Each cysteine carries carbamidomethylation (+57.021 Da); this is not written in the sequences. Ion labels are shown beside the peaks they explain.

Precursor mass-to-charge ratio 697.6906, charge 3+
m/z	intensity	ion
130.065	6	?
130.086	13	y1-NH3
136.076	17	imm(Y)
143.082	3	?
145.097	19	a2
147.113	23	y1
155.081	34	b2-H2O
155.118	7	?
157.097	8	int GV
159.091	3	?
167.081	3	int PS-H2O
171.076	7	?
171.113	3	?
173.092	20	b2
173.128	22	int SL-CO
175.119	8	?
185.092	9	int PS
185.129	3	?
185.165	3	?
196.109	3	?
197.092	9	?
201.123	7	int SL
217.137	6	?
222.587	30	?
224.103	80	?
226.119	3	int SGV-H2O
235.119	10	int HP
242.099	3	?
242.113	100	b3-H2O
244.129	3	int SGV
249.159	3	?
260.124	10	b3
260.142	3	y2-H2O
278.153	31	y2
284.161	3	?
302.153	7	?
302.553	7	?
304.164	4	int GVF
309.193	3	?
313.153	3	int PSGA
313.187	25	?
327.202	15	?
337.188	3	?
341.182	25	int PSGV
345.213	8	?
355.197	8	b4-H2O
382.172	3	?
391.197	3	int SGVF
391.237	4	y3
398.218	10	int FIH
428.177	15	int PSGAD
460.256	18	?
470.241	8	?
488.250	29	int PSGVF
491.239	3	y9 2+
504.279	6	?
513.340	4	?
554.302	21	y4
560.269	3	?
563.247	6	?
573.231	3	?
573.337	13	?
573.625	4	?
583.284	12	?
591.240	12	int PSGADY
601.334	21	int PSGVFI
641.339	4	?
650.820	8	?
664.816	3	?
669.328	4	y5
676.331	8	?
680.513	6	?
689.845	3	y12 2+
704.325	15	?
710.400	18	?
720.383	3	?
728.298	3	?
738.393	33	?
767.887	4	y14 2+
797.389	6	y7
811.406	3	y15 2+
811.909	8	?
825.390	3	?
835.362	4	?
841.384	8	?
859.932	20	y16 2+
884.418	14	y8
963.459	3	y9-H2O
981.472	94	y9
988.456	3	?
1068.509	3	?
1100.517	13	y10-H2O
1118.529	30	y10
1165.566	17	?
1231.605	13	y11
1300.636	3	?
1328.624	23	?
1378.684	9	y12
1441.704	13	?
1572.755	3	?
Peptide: ATSLPSGVFIHPSGADYIMK (firm)
Modifications: none
Theoretical neutral mass: 2090.0507 Da
Precursor error: -0.3 ppm
Backbone bonds with an ion: 16 of 19
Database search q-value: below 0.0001
Organism: Cajanus cajan

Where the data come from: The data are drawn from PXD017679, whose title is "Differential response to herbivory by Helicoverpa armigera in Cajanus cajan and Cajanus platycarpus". This one is from Cajanus cajan. Leaf protein extraction, FASP digestion with trypsin, C18 stage-tip cleanup, LC-MS/MS on Q Exactive HF. Sample details: material: leaf. Peptides were produced with trypsin as the protease. Measured on Q Exactive HF.